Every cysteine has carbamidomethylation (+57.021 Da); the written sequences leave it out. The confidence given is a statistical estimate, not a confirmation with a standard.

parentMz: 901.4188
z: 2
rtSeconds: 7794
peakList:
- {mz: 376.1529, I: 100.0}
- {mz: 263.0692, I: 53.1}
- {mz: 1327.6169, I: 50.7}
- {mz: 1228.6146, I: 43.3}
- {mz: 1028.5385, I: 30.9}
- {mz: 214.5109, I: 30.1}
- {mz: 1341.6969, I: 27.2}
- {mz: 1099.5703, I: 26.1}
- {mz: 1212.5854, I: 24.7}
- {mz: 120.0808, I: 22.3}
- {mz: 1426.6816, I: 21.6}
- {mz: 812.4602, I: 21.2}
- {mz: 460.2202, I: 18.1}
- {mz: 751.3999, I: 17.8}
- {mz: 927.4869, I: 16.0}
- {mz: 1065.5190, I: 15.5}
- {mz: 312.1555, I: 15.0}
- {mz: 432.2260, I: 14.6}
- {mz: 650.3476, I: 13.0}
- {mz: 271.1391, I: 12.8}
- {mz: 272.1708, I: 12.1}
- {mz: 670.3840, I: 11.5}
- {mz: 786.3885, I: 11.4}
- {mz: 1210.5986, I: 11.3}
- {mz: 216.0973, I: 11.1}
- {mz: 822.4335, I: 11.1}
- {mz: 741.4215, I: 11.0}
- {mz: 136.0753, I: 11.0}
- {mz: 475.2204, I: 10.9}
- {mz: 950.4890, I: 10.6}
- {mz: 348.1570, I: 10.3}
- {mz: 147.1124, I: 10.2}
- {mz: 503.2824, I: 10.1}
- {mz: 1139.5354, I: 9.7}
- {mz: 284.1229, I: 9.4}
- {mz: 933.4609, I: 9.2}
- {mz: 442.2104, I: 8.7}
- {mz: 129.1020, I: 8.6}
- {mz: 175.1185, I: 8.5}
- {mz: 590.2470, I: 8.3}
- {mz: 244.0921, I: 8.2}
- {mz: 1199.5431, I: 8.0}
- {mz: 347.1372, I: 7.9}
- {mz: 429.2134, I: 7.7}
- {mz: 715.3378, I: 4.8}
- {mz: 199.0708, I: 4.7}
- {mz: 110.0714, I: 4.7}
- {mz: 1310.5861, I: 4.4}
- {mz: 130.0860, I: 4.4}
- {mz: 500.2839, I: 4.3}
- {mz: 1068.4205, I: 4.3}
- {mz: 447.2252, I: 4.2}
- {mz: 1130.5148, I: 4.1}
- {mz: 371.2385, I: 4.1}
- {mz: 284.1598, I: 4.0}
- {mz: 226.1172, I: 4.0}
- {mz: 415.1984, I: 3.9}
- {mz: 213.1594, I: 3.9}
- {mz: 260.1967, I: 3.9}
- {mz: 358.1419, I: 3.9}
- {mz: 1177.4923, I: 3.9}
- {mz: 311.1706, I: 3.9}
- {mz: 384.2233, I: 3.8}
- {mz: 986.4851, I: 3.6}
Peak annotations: 147.1124 is y1 +K, 260.1967 is y2 +I, 503.2824 is y4 +NE, 650.3476 is y5 +F, 751.3999 is y6 +T, 822.4335 is y7 +A, 950.4890 is y8 +Q, 1065.5190 is y9 +D, 1212.5854 is y10 +F, 1327.6169 is y11 +D, 1426.6816 is y12 +V, 263.0692 is b2 +M[+15.9949]D, 376.1529 is b3 +L, 475.2204 is b4 +V, 590.2470 is b5 +D, 129.1020 is y1-H2O, 130.0860 is y1-NH3, 933.4609 is y8-NH3, 1310.5861 is y11-NH3, 199.0708 is b2-CH4SO, 312.1555 is b3-CH4SO, 358.1419 is b3-H2O, 348.1570 is a3, 447.2252 is a4, 213.1594 is int(LV), 216.0973 is int(DQ-CO), 244.0921 is int(DQ), 120.0808 is F immonium
Top candidate: M[+15.9949]DLVDFDQATFNEIK
Confidence in the match: 99%
Mods: oxidation on M1 | Chemical formula: C79H120N18O28S | Share of listed intensity explained: 53% | Backbone bonds with an ion: 12 of 14 | Precursor neutral mass: 1800.823 Da | Stretches of unproven order: M1-D2, N12-E13

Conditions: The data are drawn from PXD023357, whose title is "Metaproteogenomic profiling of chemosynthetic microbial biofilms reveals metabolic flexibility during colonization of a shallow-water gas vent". Experimental condition: organism: microbial mat metagenome (Epsilon- and Gammaproteobacteria); material: filamentous microbial biofilm; setting: shallow-water marine gas vent, about 3 m depth; extract: total protein, Laemmli buffer and urea, in-gel trypsin digest; method: label-free nanoLC-MS/MS, C18, Q Exactive HF, data-dependent acquisition. The peptides result from digestion with trypsin.